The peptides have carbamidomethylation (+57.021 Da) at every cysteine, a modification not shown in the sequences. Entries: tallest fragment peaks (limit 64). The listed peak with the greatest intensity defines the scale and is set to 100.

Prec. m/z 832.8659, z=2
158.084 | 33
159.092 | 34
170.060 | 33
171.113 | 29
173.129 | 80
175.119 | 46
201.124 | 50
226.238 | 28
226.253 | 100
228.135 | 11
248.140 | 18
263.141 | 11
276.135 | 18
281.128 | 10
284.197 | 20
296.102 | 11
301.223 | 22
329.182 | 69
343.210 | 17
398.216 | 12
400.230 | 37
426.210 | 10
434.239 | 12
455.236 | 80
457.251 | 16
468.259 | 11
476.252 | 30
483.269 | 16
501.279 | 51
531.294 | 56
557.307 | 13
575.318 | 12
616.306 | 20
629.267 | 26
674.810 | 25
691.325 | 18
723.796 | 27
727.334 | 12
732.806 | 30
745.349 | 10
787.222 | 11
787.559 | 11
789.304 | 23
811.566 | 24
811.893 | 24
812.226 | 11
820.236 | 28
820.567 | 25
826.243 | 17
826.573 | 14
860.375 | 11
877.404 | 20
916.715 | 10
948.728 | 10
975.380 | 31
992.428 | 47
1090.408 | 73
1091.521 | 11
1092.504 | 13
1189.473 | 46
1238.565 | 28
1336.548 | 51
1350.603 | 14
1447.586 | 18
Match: TVQFVDWCPT(ph)GFK (0.99)
Mods: phosphorylation on T10
Formula: C74H106N17O23PS
Theoretical neutral mass: 1663.7106 Da
Backbone bonds with an ion: 7 of 12
Measured neutral mass: 1663.717 Da
Stretches of unproven order: T1-V2, P9-K13
Assigned peaks:
* 159.092 = immonium W
* 173.129 = a(2)
* 201.124 = b(2)
* 228.135 = int(VQ)
* 248.140 = int(QF-CO)
* 276.135 = int(QF)
* 329.182 = b(3)
* 434.239 = y(4)-H3PO4
* 476.252 = b(4)
* 531.294 = y(5)-H3PO4
* 557.307 = b(5)-H2O
* 575.318 = b(5)
* 629.267 = y(5)
* 691.325 = y(6)-H3PO4
* 723.796 = y(11)-H2O²⁺
* 732.806 = y(11)²⁺
* 789.304 = y(6)
* 877.404 = y(7)-H3PO4
* 975.380 = y(7)
* 992.428 = y(8)-H3PO4
* 1090.408 = y(8)
* 1189.473 = y(9)
* 1238.565 = y(10)-H3PO4
* 1336.548 = y(10)
* 1447.586 = y(11)-NH3

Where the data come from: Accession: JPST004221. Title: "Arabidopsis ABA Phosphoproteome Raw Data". Sample organism: Arabidopsis thaliana. The study tracks how the Arabidopsis phosphoproteome responds to abscisic acid over time in shoots and roots. Two-week-old wild-type Col-0 seedlings were treated with 50 µM ABA for 0, 15, 30 and 90 min, with three independent biological replicates per condition. The sample: strain: Col-0; genotype: wild type; material: root; treatment: abscisic acid (ABA); dose: 50 µM; time: 0 min; extract: phosphopeptide enrichment (HAMMOC). Protease for the digest: trypsin. Run on Q Exactive, fragmented with HCD.